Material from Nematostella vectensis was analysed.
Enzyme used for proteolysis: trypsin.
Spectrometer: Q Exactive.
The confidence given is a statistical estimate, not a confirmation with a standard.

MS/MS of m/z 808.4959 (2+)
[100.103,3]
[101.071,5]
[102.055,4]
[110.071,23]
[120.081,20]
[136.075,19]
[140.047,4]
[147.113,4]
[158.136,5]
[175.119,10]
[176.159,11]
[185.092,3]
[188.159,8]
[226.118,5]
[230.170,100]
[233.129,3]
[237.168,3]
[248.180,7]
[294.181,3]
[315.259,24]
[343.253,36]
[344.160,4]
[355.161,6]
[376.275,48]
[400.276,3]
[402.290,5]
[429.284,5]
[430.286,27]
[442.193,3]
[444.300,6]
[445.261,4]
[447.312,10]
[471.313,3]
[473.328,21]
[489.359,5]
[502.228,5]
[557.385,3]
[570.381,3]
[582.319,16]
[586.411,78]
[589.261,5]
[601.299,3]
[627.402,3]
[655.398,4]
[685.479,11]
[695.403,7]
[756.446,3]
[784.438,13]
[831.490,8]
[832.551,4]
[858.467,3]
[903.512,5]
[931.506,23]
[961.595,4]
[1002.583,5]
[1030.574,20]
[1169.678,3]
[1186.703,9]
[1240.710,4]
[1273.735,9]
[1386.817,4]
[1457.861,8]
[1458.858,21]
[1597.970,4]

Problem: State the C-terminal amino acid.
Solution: K, lysine.

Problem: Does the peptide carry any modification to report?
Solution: Yes. The peptide carries the following: a TMT 6/10/11-plex tag on the N-terminus and a TMT 6/10/11-plex tag on K10.

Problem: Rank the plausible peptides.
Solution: (tmt)-ISPQEFVPIK(tmt) 99%

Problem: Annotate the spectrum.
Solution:
- 101.071: imm(Q)
- 102.055: imm(E)
- 120.081: imm(F)
- 185.092: int(SP)
- 226.118: int(PQ)
- 230.170: tag ion
- 315.259: a1
- 343.253: b1
- 355.161: int(PQE)
- 376.275: y1
- 402.290: a2
- 430.286: b2
- 442.193: int(SPQE)
- 489.359: y2
- 502.228: int(PQEF)
- 586.411: y3
- 601.299: int(PQEFV)
- 627.402: a4
- 655.398: b4
- 685.479: y4
- 756.446: a5
- 784.438: b5
- 832.551: y5
- 903.512: a6
- 931.506: b6
- 961.595: y6
- 1002.583: a7
- 1030.574: b7
- 1169.678: y8-NH3
- 1186.703: y8
- 1240.710: b9
- 1273.735: y9